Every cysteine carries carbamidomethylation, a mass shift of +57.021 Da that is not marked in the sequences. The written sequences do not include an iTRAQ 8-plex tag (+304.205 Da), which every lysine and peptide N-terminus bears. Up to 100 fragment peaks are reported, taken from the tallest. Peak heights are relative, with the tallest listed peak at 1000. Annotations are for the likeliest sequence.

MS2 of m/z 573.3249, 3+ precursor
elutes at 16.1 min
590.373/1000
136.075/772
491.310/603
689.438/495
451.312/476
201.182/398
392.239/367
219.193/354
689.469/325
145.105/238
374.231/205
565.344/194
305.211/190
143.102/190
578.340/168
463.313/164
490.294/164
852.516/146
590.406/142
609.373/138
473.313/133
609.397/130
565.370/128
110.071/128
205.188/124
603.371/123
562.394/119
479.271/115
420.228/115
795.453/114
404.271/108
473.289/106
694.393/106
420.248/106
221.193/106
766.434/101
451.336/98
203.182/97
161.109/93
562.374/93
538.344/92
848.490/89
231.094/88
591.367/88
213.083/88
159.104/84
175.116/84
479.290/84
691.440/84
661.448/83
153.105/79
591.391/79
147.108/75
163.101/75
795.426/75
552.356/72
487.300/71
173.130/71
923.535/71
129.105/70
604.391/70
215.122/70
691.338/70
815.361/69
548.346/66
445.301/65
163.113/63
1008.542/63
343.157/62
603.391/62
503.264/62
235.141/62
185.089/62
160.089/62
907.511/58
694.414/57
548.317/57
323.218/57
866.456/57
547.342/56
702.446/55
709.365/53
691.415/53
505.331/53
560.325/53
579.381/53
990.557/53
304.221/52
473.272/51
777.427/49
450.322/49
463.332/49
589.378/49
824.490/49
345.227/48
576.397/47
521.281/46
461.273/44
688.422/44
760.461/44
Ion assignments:
  136.075 immonium Y
  305.211 cleaved tag
  392.239 b1
  451.312 y1
  461.273 internal-VVVY
  463.313 a2
  473.313 b2-H2O
  491.310 b2
  547.342 y2-H2O
  548.346 y2-NH3
  562.394 a3
  565.370 y2
  590.373 b3
  591.367 b3 iso1
  661.448 a4
  689.438 b4
  694.414 y3
  777.427 y4-H2O
  795.453 y4
  848.490 y5-H2O
  852.516 b5
  866.456 y5
  923.535 b6
First choice: SVVVYATENK
Certainty: 0.99
Runners-up: none in contention
Monoisotopic mass: 1716.9872 Da; Backbone bonds with an ion: 9 of 9; Observed mass: 1716.953 Da; Stretches of unproven order: none
Apparently also in the isolation window: SSVISETVGTK, charge 3, m/z 572.66; its peaks: b2 479.271, y2 552.356, b3 578.340, y3 609.373, b4 691.415, b7 1008.542

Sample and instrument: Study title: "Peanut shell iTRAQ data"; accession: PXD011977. Source species: Arachis hypogaea. Digested with trypsin. The spectra were recorded on TripleTOF 5600.